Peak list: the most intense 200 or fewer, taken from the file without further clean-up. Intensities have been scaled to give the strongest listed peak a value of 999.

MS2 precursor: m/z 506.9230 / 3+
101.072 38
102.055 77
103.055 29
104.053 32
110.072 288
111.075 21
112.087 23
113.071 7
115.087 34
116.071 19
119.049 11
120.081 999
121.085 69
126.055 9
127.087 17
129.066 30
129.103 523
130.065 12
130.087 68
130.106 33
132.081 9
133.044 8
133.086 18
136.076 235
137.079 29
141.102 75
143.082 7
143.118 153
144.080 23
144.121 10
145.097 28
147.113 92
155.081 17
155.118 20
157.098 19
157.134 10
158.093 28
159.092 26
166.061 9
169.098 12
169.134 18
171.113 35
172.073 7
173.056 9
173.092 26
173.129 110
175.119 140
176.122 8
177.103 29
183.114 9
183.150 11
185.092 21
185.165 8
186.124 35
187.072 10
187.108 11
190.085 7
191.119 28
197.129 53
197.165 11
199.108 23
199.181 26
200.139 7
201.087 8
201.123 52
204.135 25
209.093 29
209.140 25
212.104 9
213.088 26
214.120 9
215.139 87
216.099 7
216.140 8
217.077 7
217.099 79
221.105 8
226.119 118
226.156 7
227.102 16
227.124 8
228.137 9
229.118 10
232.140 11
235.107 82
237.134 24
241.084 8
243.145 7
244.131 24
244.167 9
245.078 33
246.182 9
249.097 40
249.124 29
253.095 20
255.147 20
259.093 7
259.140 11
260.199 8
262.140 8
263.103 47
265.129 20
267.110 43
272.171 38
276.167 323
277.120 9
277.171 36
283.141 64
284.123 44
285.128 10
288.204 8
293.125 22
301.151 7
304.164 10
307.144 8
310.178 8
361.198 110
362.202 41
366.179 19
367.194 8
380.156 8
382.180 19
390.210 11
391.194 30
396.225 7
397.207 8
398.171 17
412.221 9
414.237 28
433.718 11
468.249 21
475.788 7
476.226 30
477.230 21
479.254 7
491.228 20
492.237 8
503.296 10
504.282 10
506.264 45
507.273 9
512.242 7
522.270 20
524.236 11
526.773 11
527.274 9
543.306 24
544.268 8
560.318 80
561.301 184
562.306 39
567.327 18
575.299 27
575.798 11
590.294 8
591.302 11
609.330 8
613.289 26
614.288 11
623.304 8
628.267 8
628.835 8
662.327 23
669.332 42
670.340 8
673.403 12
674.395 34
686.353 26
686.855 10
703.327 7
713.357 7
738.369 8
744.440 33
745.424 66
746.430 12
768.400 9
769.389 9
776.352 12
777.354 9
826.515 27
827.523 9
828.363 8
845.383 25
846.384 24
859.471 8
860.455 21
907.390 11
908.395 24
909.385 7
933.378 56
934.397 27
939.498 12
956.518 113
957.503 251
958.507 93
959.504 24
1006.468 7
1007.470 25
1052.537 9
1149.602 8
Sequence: FDGNKPDALGLN[Deamidated]TR
Reliability: very strong
Elemental formula: C65H103N19O23 | Calculated mass: 1517.7474 Da | Precursor error: -0.2 ppm | Intensity explained: 37% | Observed mass: 1517.747 Da
Assignments: immonium R-NH3 (112.087); immonium F (120.081); immonium F 13C (121.085); y1-NH3 (158.093); y1 (175.119); y1 13C (176.122); a2 (235.107); y4-NH3²⁺ (244.131); y2-NH3 (259.140); b2 (263.103); y2 (276.167); y2 13C (277.171); int(PDA) (284.123); int(PDA) 13C (285.128); y3 (391.194); int(PDAL) (397.207); int(KPDA) (412.221); y9²⁺ (479.254); y4 (504.282); y10²⁺ (543.306); y5-NH3 (544.268); y5 (561.301); y5 13C (562.306); b12-H2O²⁺ (613.289); y12²⁺ (628.835); y6 (674.395); y13²⁺ (686.353); y13²⁺ 13C (686.855); y7 (745.424); y7 13C (746.430); b8-NH3 (828.363); b8 (845.383); b8 13C (846.384); y8 (860.455); y9-H2O (939.498); y9 (957.503); y9 13C (958.507); y9 13C2 (959.504)

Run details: The sample was prepared from Homo sapiens. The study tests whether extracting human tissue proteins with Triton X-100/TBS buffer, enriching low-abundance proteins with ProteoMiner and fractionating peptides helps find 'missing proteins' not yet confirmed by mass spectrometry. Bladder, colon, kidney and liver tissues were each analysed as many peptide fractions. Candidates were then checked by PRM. Sample details: material: liver tissue; method: LC-MS/MS, Q Exactive HF. Digestion enzyme: trypsin. The data were collected using HCD fragmentation.